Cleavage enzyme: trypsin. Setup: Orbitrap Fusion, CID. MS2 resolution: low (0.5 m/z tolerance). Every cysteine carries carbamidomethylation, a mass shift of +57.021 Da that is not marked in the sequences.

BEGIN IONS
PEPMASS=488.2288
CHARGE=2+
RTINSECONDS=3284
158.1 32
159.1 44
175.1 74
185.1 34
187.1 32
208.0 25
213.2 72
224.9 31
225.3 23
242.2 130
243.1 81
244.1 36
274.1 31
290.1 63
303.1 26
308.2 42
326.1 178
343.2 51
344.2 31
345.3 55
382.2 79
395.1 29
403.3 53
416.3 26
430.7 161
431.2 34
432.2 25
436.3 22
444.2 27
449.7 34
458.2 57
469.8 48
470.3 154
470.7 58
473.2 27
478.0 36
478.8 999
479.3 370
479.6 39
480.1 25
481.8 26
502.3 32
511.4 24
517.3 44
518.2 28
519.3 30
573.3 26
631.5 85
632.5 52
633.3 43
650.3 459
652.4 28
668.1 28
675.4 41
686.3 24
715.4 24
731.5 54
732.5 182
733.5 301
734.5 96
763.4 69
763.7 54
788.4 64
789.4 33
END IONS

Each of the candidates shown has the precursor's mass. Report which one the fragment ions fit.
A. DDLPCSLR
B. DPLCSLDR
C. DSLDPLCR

Option B: DPLCSLDR. Matched b and y ions stand at 4 for A, 11 for B and 3 for C.

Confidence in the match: 99%
Interpreted peaks:
ion	m/z
y1-NH3	158.1
y1	175.1
a2	185.1
b2	213.2
y2	290.1
b3-H2O	308.2
b3	326.1
y3	403.3
y7++	430.7
p-H2O++	478.8
b5	573.3
y5	650.3
b6	686.3
y6	763.4